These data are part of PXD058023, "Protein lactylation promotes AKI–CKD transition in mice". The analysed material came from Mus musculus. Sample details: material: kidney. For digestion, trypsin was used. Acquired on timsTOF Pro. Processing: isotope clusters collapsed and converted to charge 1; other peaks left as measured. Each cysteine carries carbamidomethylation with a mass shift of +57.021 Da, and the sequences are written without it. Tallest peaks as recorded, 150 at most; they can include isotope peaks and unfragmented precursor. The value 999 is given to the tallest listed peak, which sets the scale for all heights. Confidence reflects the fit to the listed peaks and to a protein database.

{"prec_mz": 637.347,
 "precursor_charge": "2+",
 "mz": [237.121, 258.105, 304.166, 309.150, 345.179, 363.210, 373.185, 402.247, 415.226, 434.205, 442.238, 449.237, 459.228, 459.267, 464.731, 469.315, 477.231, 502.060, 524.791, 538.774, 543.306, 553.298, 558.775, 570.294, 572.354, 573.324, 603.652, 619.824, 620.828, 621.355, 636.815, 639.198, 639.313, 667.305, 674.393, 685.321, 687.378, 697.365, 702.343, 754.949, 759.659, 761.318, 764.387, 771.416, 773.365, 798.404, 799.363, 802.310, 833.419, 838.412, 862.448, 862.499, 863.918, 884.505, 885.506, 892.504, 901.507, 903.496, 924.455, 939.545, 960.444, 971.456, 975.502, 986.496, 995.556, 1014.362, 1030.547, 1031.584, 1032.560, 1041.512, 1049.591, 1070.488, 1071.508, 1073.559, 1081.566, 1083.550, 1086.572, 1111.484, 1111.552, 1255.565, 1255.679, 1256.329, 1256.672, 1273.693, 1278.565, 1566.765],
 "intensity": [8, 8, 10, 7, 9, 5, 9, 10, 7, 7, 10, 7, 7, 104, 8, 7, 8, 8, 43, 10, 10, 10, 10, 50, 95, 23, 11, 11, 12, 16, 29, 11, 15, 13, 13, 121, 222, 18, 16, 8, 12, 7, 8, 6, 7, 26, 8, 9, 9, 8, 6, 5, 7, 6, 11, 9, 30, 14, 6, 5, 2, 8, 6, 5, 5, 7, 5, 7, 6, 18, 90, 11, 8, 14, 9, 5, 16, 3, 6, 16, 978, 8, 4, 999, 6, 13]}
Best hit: QPFK(hib)DLGNLR
Confidence: good, 90%
Calculated mass: 1272.6826 Da
Explained intensity: 51%
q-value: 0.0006
Precursor neutral mass: 1272.679 Da
What each peak is:
m/z 373.185: b(3)
m/z 402.247: y(3)
m/z 442.238: y(4)-NH3
m/z 459.267: y(4)
m/z 477.231: FK(hib)D internal
m/z 524.791: y(8)^2+
m/z 570.294: b(4)-NH3
m/z 572.354: y(5)
m/z 573.324: y(9)^2+
m/z 685.321: b(5)-NH3
m/z 687.378: y(6)
m/z 702.343: b(5)
m/z 798.404: b(6)-NH3
m/z 901.507: y(7)
m/z 986.496: b(8)
m/z 1081.566: b(9)-H2O
m/z 1273.693: parent